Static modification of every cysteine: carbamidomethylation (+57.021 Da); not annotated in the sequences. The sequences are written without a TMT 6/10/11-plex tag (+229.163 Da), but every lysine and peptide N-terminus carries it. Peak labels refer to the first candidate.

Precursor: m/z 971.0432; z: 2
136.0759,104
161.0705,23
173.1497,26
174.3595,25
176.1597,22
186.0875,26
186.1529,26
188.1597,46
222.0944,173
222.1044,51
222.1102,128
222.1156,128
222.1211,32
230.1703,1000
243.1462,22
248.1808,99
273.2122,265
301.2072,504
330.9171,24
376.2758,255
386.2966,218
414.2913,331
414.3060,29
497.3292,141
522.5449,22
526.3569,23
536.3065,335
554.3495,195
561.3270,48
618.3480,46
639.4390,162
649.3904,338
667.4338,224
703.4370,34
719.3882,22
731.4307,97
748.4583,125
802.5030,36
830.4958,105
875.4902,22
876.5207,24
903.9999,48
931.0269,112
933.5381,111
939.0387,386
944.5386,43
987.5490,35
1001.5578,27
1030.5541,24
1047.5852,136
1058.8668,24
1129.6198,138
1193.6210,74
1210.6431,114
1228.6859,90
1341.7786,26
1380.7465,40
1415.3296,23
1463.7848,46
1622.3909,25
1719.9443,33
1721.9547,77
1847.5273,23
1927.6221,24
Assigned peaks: y1 +K = 376.2758, y2 +C = 536.3065, y3 +L = 649.3904, y4 +V = 748.4583, y5 +Q = 876.5207, y6 +G = 933.5381, y7 +N = 1047.5852, y8 +Y = 1210.6431, y10 +GL = 1380.7465, b1 +A = 301.2072, b2 +L = 414.2913, b3 +M(ox) = 561.3270, b4 +G = 618.3480, b5 +L = 731.4307, b9 = 1193.6210, y7-NH3 = 1030.5541, y11-CH4SO = 1463.7848, b3-CH4SO = 497.3292, b4-CH4SO = 554.3495, b5-CH4SO = 667.4338, b6-CH4SO = 830.4958, b7-CH4SO = 944.5386, b8-CH4SO = 1001.5578, b9-CH4SO = 1129.6198, b10-CH4SO = 1228.6859, b11-CH4SO = 1341.7786, a1 = 273.2122, a2 = 386.2966, a5 = 703.4370, precursor-CH4SO^2+ = 939.0387, GQ internal = 186.0875, immonium Y = 136.0759, cleaved tag = 230.1703
Hits:
#1 ALM(ox)GLYNGQVLCK 99%
Modifications: oxidation on M3 | Elemental formula: C80[13C]8H147N19[15N]2O23S2 | Precursor mass error: +4.6 ppm | Matched intensity: 78% | Cleavages seen: 12 of 12 | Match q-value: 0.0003 | Precursor neutral mass: 1940.072 Da | Residues the ladder does not order: none

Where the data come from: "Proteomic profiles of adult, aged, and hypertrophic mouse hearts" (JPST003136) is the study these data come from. This sample is of Mus musculus origin. Experimental condition: strain: C57BL/6J; material: heart left ventricle. Digestion: trypsin. Instrument: Q Exactive (fragmentation by HCD).